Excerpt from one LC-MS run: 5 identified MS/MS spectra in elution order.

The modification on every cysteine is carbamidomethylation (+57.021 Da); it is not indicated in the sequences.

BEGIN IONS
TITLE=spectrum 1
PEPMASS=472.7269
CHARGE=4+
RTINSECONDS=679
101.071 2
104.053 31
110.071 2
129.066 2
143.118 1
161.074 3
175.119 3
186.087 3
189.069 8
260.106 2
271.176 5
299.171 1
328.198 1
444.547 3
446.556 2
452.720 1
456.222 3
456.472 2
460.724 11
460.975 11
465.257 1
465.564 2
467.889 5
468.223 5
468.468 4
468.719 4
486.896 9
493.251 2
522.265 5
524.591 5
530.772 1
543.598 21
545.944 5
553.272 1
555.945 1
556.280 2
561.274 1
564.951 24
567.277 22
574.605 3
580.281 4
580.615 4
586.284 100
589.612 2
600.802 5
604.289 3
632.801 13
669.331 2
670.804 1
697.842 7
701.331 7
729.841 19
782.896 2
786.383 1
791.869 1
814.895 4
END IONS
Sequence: MGAGLGHGM[+15.9949]DRVGSEIER (confident)
PTMs: oxidation on M9 | Calculated monoisotopic mass: 1886.8727 Da | Matched intensity: 74%
Peak annotations: 101.071 (internal GA-CO), 104.053 (immonium M), 110.071 (immonium H), 129.066 (internal GA), 161.074 (a2), 175.119 (y1), 186.087 (internal GAG), 189.069 (b2), 260.106 (b3), 299.171 (internal GAGL), 467.889 (y12^3+), 468.223 (precursor-H2O^4+), 468.468 (precursor-NH3^4+), 468.719 (precursor-NH3^4+ isotope), 486.896 (y13^3+), 524.591 (y14^3+), 530.772 (y9^2+), 543.598 (y15^3+), 567.277 (y16^3+), 586.284 (y17^3+), 600.802 (y11-CH4SO^2+), 604.289 (y10^2+), 632.801 (y11^2+), 669.331 (y12-CH4SO^2+), 697.842 (y13-CH4SO^2+), 701.331 (y12^2+), 729.841 (y13^2+), 782.896 (y15-CH4SO^2+), 786.383 (y14^2+), 814.895 (y15^2+)

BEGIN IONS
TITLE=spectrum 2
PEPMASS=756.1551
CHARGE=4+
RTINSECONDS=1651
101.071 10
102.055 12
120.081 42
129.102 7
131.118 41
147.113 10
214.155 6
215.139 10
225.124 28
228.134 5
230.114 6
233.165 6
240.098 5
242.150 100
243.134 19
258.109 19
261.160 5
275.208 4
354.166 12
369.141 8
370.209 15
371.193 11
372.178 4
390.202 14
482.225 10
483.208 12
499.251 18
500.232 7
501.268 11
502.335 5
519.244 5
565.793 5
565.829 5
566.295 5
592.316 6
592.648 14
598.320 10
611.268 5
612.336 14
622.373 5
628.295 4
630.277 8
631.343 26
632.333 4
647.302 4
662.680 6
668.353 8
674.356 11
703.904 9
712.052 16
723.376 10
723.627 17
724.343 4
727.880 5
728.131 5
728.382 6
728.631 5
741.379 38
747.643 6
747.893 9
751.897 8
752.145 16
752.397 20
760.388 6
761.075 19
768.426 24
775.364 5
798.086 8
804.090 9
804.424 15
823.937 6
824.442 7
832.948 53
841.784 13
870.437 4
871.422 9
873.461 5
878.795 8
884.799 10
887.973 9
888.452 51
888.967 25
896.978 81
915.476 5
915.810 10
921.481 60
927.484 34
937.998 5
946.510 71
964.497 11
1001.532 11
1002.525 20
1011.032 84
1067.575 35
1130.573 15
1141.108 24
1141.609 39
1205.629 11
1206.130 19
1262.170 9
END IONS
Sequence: LQQELEFLEVQEEYIKDEQKNLKK (confident)
PTMs: none | Calculated monoisotopic mass: 3020.5706 Da | Matched intensity: 80%
Peak annotations: 101.071 (immonium Q), 102.055 (immonium E), 120.081 (immonium F), 129.102 (y1-H2O), 147.113 (y1), 214.155 (a2), 215.139 (internal EL-CO), 225.124 (b2-NH3), 228.134 (internal VQ), 230.114 (internal QE-CO), 233.165 (internal FL-CO), 240.098 (internal QE-H2O), 242.150 (b2), 243.134 (internal EL), 258.109 (internal QE), 261.160 (internal FL), 275.208 (y2), 354.166 (internal ELE-H2O), 370.209 (b3), 371.193 (internal QEL), 372.178 (internal ELE), 390.202 (internal LEF), 482.225 (b4-NH3), 499.251 (b4), 500.232 (internal QELE), 502.335 (y4), 519.244 (internal ELEF), 565.829 (y9^2+), 598.320 (y14^3+), 612.336 (b5), 622.373 (y10^2+), 631.343 (y15^3+), 674.356 (y16^3+), 703.904 (y11^2+), 712.052 (y17^3+), 727.880 (y23^4+), 728.131 (y23^4+ isotope), 728.382 (y23^4+ 2nd isotope), 728.631 (y23^4+ 3rd isotope), 741.379 (b6), 751.897 (precursor-NH3^4+), 752.145 (precursor-NH3^4+ isotope), 752.397 (precursor-NH3^4+ 2nd isotope), 761.075 (y18^3+), 768.426 (y12^2+), 804.090 (y19^3+), 804.424 (y19^3+ isotope), 823.937 (y13-H2O^2+), 824.442 (y13-H2O^2+ isotope), 832.948 (y13^2+), 841.784 (y20^3+), 870.437 (b7-H2O), 871.422 (b7-NH3), 884.799 (y21^3+), 887.973 (y14-H2O^2+), 888.452 (b7), 896.978 (y14^2+), 927.484 (y22^3+), 937.998 (y15-NH3^2+), 946.510 (y15^2+), 1001.532 (b8), 1002.525 (y16-NH3^2+), 1011.032 (y16^2+), 1067.575 (y17^2+), 1130.573 (b9), 1141.108 (y18^2+), 1141.609 (y18^2+ isotope), 1205.629 (y19^2+), 1206.130 (y19^2+ isotope), 1262.170 (y20^2+)

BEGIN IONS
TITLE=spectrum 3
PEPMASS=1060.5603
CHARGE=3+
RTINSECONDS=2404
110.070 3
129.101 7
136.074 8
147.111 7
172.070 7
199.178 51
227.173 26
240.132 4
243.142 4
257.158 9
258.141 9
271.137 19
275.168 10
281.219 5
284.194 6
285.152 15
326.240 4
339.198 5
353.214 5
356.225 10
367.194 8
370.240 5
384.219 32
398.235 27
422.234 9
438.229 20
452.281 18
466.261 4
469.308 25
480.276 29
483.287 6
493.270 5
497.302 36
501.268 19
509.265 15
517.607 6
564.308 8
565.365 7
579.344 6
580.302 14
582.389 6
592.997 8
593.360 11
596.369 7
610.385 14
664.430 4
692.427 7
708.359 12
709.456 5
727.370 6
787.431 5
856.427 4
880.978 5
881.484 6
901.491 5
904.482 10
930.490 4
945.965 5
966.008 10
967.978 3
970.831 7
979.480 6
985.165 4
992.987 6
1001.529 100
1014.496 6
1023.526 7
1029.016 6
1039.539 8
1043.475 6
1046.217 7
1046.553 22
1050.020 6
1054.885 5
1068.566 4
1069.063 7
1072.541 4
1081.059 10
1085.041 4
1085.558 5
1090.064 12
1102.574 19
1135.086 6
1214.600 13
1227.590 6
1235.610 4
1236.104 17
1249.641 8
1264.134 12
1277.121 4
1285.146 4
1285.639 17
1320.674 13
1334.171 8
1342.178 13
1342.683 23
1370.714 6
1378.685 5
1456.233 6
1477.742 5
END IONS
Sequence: LLGNVLVCVLAHHFGK[+43.0058]EFTPPVQAAYQK (fairly confident)
PTMs: carbamylation on K16 | Calculated monoisotopic mass: 3178.6750 Da | Matched intensity: 72%
Peak annotations: 110.070 (immonium H), 129.101 (y1-H2O), 136.074 (immonium Y), 147.111 (y1), 172.070 (internal GN), 199.178 (a2), 227.173 (b2), 257.158 (y2-H2O), 258.141 (y2-NH3), 271.137 (internal GNV), 275.168 (y2), 284.194 (b3), 285.152 (internal LGN), 370.240 (a4), 384.219 (internal LGNV), 398.235 (b4), 422.234 (internal PPVQ), 438.229 (y3), 469.308 (a5), 480.276 (b5-NH3), 493.270 (internal PPVQA), 497.302 (b5), 501.268 (y9^2+), 509.265 (y4), 564.308 (internal PPVQAA), 580.302 (y5), 582.389 (a6), 593.360 (b6-NH3), 610.385 (b6), 692.427 (b7-NH3), 708.359 (y6), 709.456 (b7), 787.431 (b14^2+), 901.491 (b16^2+), 904.482 (y8), 945.965 (y16^2+), 966.008 (b17^2+), 985.165 (y26^3+), 1001.529 (y9), 1014.496 (y17^2+), 1039.539 (b18^2+), 1050.020 (y18^2+), 1054.885 (precursor-NH3^3+), 1081.059 (b19-H2O^2+), 1085.558 (y10-NH3), 1090.064 (b19^2+), 1102.574 (y10), 1227.590 (y21-NH3^2+), 1236.104 (y21^2+), 1249.641 (y11), 1277.121 (y22-NH3^2+), 1285.639 (y22^2+), 1342.178 (y23^2+), 1342.683 (y23^2+ isotope), 1378.685 (y12)

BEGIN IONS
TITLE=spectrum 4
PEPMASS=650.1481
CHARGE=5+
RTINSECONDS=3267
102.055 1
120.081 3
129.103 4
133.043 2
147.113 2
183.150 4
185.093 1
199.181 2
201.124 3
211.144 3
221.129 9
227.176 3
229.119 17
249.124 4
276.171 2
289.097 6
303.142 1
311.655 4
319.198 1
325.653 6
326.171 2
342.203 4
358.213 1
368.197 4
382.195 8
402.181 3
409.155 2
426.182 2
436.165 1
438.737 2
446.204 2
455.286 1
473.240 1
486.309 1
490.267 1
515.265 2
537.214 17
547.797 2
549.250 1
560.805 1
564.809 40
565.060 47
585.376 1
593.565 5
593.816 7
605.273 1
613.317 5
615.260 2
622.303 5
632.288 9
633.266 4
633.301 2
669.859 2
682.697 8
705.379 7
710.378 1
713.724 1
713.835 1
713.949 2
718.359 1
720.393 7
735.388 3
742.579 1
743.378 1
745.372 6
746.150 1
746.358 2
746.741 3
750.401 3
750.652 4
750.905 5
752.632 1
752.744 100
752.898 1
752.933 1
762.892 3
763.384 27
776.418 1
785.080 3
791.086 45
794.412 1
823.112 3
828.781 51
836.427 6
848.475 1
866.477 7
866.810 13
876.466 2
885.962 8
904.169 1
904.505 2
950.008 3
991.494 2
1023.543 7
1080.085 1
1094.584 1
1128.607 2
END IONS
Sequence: TFCQLILDPIFKVFDAIMNFKKEETAK (confident)
PTMs: only the fixed ones | Calculated monoisotopic mass: 3245.6869 Da | Matched intensity: 72%
Peak annotations: 102.055 (immonium E), 120.081 (immonium F), 129.103 (y1-H2O), 133.043 (immonium C(cam)), 147.113 (y1), 183.150 (internal PI-CO), 199.181 (internal LI-CO), 201.124 (y2-NH3), 211.144 (internal PI), 221.129 (a2), 227.176 (internal LI), 229.119 (internal LD), 249.124 (b2), 276.171 (internal FK), 289.097 (internal CQ), 319.198 (y3), 326.171 (internal LDP), 342.203 (internal ILD), 358.213 (internal PIF), 402.181 (internal CQL), 409.155 (b3), 436.165 (internal FCQ), 455.286 (internal LILD), 473.240 (internal DPIF), 486.309 (internal PIFK), 490.267 (internal KVFD), 515.265 (internal CQLI), 537.214 (b4), 547.797 (y9^2+), 549.250 (internal FCQL), 585.376 (internal PIFKV), 613.317 (y10^2+), 632.288 (b5-H2O), 633.266 (b5-NH3), 669.859 (y11^2+), 682.697 (y17^3+), 705.379 (y6), 720.393 (y18^3+), 735.388 (a6), 745.372 (b6-H2O), 746.358 (b6-NH3), 752.744 (y19^3+), 762.892 (y13^2+), 763.384 (b6), 791.086 (y20^3+), 828.781 (y21^3+), 836.427 (y14^2+), 848.475 (a7), 866.477 (y22^3+), 866.810 (y22^3+ isotope), 876.466 (b7), 885.962 (y15^2+), 904.169 (y23^3+), 904.505 (y23^3+ isotope), 950.008 (y16^2+), 991.494 (b8), 1023.543 (y17^2+), 1080.085 (y18^2+), 1094.584 (y9), 1128.607 (y19^2+)

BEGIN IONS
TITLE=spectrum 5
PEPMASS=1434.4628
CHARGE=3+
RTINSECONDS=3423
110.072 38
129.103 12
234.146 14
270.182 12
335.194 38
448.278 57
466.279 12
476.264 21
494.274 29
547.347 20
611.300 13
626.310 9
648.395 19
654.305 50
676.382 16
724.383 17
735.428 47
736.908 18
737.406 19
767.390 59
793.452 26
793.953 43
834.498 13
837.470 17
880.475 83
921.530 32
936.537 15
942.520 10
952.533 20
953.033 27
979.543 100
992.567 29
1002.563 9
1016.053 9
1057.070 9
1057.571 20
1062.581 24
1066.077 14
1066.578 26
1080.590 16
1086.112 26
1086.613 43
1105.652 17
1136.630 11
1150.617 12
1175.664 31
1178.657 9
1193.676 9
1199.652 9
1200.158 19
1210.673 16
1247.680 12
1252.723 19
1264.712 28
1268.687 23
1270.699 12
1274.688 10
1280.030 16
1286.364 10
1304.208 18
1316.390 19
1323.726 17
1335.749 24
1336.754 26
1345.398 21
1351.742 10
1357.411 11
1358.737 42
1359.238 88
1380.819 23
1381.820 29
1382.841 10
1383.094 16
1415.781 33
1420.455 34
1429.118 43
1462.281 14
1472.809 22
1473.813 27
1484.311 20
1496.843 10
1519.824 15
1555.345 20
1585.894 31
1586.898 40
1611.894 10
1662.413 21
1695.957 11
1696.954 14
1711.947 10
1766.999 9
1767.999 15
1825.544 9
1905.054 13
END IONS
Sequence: [+43.0058]-LLSHCLLVTLAAHLPAEFTPAVHASLDKFLASVSTVLTSK (confident)
PTMs: carbamylation on the N-terminus | Calculated monoisotopic mass: 4300.3294 Da | Matched intensity: 73%
Peak annotations: 110.072 (immonium H), 129.103 (a1), 234.146 (y2), 270.182 (b2), 335.194 (y3), 448.278 (y4), 466.279 (a4), 476.264 (b4-H2O), 494.274 (b4), 547.347 (y5), 626.310 (a5), 648.395 (y6), 654.305 (b5), 735.428 (y7), 736.908 (b13^2+), 737.406 (b13^2+ isotope), 767.390 (b6), 793.452 (b14^2+), 793.953 (b14^2+ isotope), 834.498 (y8), 880.475 (b7), 921.530 (y9), 952.533 (y18^2+), 953.033 (y18^2+ isotope), 979.543 (b8), 992.567 (y10), 1057.070 (b19-H2O^2+), 1057.571 (b19-H2O^2+ isotope), 1062.581 (b9-H2O), 1066.077 (b19^2+), 1066.578 (b19^2+ isotope), 1080.590 (b9), 1086.112 (y21^2+), 1086.613 (y21^2+ isotope), 1105.652 (y11), 1136.630 (y22^2+), 1175.664 (b10-H2O), 1193.676 (b10), 1199.652 (b22^2+), 1200.158 (b22^2+ isotope), 1252.723 (y12), 1264.712 (b11), 1274.688 (y24^2+), 1335.749 (b12), 1336.754 (b12 isotope), 1358.737 (y26^2+), 1359.238 (y26^2+ isotope), 1380.819 (y13), 1381.820 (y13 isotope), 1472.809 (b13), 1473.813 (b13 isotope), 1585.894 (b14), 1586.898 (b14 isotope), 1695.957 (y16), 1696.954 (y16 isotope), 1766.999 (y17), 1767.999 (y34^2+)

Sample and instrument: The sample material stems from Homo sapiens. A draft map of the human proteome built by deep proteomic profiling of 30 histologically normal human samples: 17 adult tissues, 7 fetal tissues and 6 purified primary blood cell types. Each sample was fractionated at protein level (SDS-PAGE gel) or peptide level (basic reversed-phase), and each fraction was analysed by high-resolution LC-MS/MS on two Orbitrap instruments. Peptides were produced with trypsin as the protease. Ions fragmented via HCD.